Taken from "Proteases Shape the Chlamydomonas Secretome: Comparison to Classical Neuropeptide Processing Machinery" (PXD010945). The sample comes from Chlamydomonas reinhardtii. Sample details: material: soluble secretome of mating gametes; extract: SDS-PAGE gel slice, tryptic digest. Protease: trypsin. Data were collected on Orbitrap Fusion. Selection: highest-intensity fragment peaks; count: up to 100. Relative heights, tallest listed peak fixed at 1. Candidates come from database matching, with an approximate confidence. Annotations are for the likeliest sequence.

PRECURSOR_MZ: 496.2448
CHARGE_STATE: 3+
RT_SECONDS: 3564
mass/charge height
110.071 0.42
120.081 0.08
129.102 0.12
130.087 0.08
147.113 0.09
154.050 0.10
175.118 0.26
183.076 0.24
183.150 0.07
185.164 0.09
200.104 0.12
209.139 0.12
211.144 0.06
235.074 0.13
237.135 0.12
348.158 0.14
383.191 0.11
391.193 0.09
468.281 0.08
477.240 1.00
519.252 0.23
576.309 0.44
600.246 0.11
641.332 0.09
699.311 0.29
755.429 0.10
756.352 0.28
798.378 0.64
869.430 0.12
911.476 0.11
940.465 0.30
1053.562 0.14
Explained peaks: 147.113 is y1 +K; 641.332 is y5; 756.352 is y6 +D; 869.430 is y7 +I; 940.465 is y8 +A; 1053.562 is y9 +L; 200.104 is b2 +AQ; 129.102 is y1-18; 130.087 is y1-17; 183.076 is b2-17; 348.158 is int SM[Oxidation]L; 110.071 is H immonium
Shortlist:
1. AQSM[Oxidation]LAIDEHLDK [0.99]
Elemental formula: C62H103N17O23S
Calculated monoisotopic mass: 1485.7133 Da
Precursor mass error: -0.5 ppm
Matched intensity: 34%
Backbone bonds with an ion: 7 of 12
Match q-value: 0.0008
Source protein: Sulfatase N-terminal domain-containing protein (CHLRE_04g226050v5, A0A2K3DUM3)
Position in protein: 248-260